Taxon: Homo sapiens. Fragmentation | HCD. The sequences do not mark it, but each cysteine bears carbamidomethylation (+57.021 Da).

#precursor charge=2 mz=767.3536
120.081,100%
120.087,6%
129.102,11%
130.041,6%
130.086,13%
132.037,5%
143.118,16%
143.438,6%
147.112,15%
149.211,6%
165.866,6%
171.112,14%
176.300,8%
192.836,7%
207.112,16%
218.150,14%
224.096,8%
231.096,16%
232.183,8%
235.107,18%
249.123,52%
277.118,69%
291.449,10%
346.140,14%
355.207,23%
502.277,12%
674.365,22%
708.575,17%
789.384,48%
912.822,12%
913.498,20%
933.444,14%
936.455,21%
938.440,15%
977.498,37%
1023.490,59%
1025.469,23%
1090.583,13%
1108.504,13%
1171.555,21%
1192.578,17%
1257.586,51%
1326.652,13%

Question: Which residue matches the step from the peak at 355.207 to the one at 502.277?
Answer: The difference is 147.070, which corresponds to phenylalanine (F), residue mass 147.068.

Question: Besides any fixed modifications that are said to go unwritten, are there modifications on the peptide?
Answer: The answer is no.

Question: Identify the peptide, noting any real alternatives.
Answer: FESFSFDATFHAK, near certain, 99%

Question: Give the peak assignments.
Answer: 120.081 imm F | 129.102 y1-H2O | 130.086 y1-NH3 | 147.112 y1 | 207.112 internal SF-CO | 218.150 y2 | 235.107 internal SF | 249.123 a2 | 277.118 b2 | 346.140 b3-H2O | 355.207 y3 | 502.277 y4 | 674.365 y6 | 789.384 y7 | 936.455 y8 | 1023.490 y9 | 1257.586 y11

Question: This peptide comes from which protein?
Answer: Caspase-3 (CASP3, P42574), residues 247 to 259.